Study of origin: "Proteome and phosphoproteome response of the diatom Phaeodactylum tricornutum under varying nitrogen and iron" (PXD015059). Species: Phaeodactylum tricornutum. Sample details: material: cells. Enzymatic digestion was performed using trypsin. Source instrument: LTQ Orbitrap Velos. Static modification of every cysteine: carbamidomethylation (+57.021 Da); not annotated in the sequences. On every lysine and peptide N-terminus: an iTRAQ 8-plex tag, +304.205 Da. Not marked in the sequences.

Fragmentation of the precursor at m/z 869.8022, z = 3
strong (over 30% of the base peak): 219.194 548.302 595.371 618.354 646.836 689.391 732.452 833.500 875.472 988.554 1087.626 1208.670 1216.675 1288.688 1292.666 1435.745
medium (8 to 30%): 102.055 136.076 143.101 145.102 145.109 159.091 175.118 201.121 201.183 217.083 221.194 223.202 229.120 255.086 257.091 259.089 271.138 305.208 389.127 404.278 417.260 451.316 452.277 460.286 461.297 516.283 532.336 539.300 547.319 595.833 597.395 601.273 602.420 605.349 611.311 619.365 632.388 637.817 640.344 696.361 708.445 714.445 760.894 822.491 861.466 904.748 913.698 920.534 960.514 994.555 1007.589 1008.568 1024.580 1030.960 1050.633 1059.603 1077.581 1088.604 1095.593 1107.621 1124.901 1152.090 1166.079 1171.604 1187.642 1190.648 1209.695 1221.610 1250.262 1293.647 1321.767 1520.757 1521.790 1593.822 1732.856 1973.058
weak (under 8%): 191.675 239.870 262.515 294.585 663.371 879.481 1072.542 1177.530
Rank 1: GVASITSQ[Deamidated]GDAVEVLWAASTAIR
Estimated confidence: 0.95
Alternatives: none
Chemical formula: C107[13C]7H187N30[15N]O38; Calculated monoisotopic mass: 2606.3859 Da; Mass error: -0.4 ppm; Explained intensity: 34%; Bond coverage: 17 of 22; From protein: PsbP C-terminal domain-containing protein (PTTT1_LOCUS44859, A0A8J9T4G4); Species: Phaeodactylum tricornutum; Residues whose order the peaks leave open: G1-V2, Q8-D10, T20-I22
Marked peaks: Imm-E = 102.055, Imm-W = 159.091, y1+ = 175.118, int(SQ[Deamidated]GD) = 389.127, y4+ = 460.286, b2+ = 461.297, b3+ = 532.336, y5+ = 547.319, y6+ = 618.354, b4+ = 619.365, y7+ = 689.391, b5-H2O+ = 714.445, b5+ = 732.452, b6+ = 833.500, y8+ = 875.472, b7+ = 920.534, y9+ = 988.554, y10+ = 1087.626, y11+ = 1216.675, b10+ = 1221.610, b11+ = 1292.666, b13+ = 1520.757